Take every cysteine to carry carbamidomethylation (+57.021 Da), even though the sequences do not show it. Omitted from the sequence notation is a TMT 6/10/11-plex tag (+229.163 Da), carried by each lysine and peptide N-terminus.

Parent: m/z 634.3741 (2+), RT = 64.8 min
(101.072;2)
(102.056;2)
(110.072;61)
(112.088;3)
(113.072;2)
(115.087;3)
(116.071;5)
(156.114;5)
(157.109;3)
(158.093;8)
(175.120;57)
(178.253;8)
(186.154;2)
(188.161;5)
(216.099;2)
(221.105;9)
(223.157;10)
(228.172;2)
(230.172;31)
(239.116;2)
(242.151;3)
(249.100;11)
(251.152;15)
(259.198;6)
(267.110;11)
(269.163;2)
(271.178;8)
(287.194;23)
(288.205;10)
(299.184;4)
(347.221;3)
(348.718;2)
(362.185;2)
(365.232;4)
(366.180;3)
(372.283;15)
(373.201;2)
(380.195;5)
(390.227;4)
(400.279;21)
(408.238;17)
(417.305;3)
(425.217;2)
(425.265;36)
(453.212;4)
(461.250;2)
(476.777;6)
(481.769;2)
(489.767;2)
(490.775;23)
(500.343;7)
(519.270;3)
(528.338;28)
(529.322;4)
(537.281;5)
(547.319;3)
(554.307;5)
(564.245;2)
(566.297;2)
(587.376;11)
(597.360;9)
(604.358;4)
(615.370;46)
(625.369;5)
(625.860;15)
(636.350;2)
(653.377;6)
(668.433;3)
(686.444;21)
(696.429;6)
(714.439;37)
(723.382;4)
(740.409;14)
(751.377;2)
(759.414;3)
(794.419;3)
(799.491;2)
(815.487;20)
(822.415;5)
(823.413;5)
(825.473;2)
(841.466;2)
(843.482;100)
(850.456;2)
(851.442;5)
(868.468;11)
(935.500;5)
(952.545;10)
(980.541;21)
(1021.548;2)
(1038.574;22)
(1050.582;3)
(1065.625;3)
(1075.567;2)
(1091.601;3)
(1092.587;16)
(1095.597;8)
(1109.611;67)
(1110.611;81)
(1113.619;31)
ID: GLQSVEHLR
Chance of being right: 99%
Modified residues: only the fixed ones
Formula: C52[13C]4H95N16[15N]O16
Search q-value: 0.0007
From protein: Methyl-accepting chemotaxis sensory transducer with Cache sensor (Dhaf_1328, B8G266)
Residues: 439-447
Neutral mass: 1266.734 Da
Order taken from the database: none
Marked peaks:
* 101.072 = immonium Q
* 102.056 = immonium E
* 110.072 = immonium H
* 112.088 = immonium R-NH3
* 157.109 = y1-H2O
* 158.093 = y1-NH3
* 175.120 = y1
* 216.099 = internal-QS
* 223.157 = internal-HL-CO
* 230.172 = whole tag
* 239.116 = internal-EH-CO
* 242.151 = internal-LQ
* 249.100 = internal-EH-H2O
* 251.152 = internal-HL
* 259.198 = a1
* 267.110 = internal-EH
* 271.178 = y2-NH3
* 287.194 = b1
* 288.205 = y2
* 362.185 = internal-EHL-H2O
* 366.180 = internal-VEH
* 372.283 = a2
* 380.195 = internal-EHL
* 400.279 = b2
* 408.238 = y3-NH3
* 425.265 = y3
* 453.212 = internal-SVEH
* 481.769 = b7-H2O++
* 490.775 = b7++
* 500.343 = a3
* 528.338 = b3
* 537.281 = y4-NH3
* 547.319 = b8++
* 554.307 = y4
* 587.376 = a4
* 597.360 = b4-H2O
* 615.370 = b4
* 625.369 = precursor-H2O++
* 625.860 = precursor-NH3++
* 636.350 = y5-NH3
* 653.377 = y5
* 686.444 = a5
* 696.429 = b5-H2O
* 714.439 = b5
* 723.382 = y6-NH3
* 740.409 = y6
* 815.487 = a6
* 825.473 = b6-H2O
* 843.482 = b6
* 850.456 = y7-H2O
* 851.442 = y7-NH3
* 868.468 = y7
* 952.545 = a7
* 980.541 = b7

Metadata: Species: Desulfitobacterium hafniense DCB-2. The sample: strain: DCB-2; material: cells; extract: OFF-Gel peptide fraction; fraction: 10. Peptides were produced with trypsin as the protease. Acquired on Orbitrap Fusion Lumos with HCD.